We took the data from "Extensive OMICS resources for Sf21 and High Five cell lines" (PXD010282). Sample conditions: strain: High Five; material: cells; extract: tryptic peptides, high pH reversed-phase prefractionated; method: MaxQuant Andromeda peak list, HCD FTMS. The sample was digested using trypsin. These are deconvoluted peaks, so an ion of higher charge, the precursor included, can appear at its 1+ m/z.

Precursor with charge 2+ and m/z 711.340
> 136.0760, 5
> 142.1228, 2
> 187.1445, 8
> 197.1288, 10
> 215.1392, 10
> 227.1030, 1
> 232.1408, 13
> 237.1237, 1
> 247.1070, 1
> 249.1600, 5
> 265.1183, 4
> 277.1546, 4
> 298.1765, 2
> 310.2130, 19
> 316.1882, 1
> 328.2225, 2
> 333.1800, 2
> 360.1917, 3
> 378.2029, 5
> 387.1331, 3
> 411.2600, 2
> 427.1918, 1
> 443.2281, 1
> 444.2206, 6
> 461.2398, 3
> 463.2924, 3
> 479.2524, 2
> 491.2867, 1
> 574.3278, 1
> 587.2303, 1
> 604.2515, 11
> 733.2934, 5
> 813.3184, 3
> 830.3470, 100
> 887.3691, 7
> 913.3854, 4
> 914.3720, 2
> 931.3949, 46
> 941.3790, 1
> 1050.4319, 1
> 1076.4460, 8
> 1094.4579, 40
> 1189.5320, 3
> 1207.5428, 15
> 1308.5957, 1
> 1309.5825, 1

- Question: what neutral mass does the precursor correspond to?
  1420.665 Da. Working: subtract the proton mass 1.00728 from the m/z, then multiply by 2.

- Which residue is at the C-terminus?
  Arginine [R].

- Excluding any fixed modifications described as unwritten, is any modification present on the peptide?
  Yes. To report: carbamidomethylation on C8.

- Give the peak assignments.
  y(2) (232.1408), y(4) (444.2206), y(5) (604.2515), y(6) (733.2934), y(7) (830.3470), y(8) (931.3949), y(9) (1094.4579), y(10) (1207.5428), y(11) (1308.5957), b(2) (215.1392), b(3) (328.2225), b(4) (491.2867), y(4)-NH3 (427.1918), y(5)-NH3 (587.2303), y(7)-NH3 (813.3184), y(8)-H2O (913.3854), y(8)-NH3 (914.3720), y(9)-H2O (1076.4460), y(10)-H2O (1189.5320), b(2)-H2O (197.1288), b(3)-H2O (310.2130), b(5)-H2O (574.3278), a(2) (187.1445), a(4) (463.2924), PE internal (227.1030), YT-CO internal (237.1237), YT-H2O internal (247.1070), LY-CO internal (249.1600), YT internal (265.1183), LY internal (277.1546), TLY-H2O internal (360.1917), TLY internal (378.2029), PEC(cam) internal (387.1331), TLYT internal (479.2524), imm(Y) (136.0760)

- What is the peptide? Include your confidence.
  LTLYTPEC(cam)PDGR (0.99)

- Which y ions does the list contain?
  y2, y4, y5, y6, y7, y8, y9, y10 and y11.

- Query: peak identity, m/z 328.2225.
  Assignment for m/z 328.2225: b(3), i.e. the first 3 residues (LTL), charge 1+.

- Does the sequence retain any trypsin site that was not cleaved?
  There are none.

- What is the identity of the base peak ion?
  m/z 830.3470 corresponds to y(7), i.e. the last 7 residues (PECPDGR), charge 1+.